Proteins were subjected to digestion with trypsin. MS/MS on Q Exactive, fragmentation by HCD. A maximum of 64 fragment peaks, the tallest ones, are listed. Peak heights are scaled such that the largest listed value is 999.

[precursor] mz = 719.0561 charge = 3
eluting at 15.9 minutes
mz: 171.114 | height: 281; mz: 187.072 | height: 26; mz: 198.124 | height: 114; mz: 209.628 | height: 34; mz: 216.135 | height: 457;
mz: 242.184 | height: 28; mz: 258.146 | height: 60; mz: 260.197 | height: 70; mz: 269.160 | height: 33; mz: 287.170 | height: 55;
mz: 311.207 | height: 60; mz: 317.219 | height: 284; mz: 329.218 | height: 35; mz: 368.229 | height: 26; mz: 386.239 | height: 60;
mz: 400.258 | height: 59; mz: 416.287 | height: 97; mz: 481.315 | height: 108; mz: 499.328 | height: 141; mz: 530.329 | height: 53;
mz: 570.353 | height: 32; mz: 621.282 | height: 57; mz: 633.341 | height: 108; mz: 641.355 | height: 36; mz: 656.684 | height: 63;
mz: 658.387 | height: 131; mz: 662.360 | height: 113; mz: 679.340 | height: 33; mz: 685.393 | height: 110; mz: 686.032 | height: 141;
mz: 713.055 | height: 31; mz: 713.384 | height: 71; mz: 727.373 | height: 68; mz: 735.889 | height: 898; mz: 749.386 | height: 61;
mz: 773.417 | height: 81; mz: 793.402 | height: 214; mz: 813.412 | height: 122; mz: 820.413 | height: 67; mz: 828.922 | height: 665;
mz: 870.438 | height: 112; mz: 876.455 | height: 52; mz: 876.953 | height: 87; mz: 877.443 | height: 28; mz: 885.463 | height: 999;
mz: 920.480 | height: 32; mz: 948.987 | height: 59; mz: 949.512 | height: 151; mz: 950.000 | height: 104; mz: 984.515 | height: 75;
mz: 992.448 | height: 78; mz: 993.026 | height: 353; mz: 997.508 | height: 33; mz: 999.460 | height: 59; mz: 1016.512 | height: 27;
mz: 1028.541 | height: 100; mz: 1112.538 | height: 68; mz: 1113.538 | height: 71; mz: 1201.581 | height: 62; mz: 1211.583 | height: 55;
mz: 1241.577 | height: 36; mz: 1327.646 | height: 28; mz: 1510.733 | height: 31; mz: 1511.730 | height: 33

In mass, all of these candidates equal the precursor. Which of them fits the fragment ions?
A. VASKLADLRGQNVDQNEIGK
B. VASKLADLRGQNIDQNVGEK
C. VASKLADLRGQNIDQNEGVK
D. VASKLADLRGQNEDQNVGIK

VASKLADLRGQNEDQNVGIK, listed as D. Matched b and y ions per candidate: 17 for A, 16 for B, 16 for C and 25 for D.

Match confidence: 0.99
Identified fragments:
* 171.11 = b2
* 187.07 = int. AD
* 198.12 = int. SK-H2O
* 216.14 = int. SK
* 242.18 = y2-H2O
* 258.15 = b3
* 260.20 = y2
* 269.16 = int. ASK-H2O
* 287.17 = int. ASK
* 311.21 = int. SKL-H2O
* 317.22 = y3
* 329.22 = int. SKL
* 368.23 = b4-H2O
* 386.24 = b4
* 400.26 = int. ASKL
* 416.29 = y4
* 481.32 = b5-H2O
* 499.33 = b5
* 530.33 = y5
* 570.35 = b6
* 633.34 = y17 3+
* 641.36 = y6-NH3
* 658.39 = y6
* 679.34 = y12 2+
* 685.39 = b7
* 686.03 = y19 3+
* 713.06 = prec-H2O 3+
* 713.38 = prec-NH3 3+
* 727.37 = y13-NH3 2+
* 735.89 = y13 2+
* 749.39 = b14 2+
* 773.42 = y7
* 793.40 = y14 2+
* 813.41 = b15 2+
* 820.41 = y15-NH3 2+
* 828.92 = y15 2+
* 870.44 = b16 2+
* 876.46 = y16-H2O 2+
* 876.95 = y16-NH3 2+
* 885.46 = y16 2+
* 949.51 = y17 2+
* 984.52 = y18-NH3 2+
* 993.03 = y18 2+
* 999.46 = y9-NH3
* 1016.51 = y9
* 1028.54 = y19 2+
* 1201.58 = y11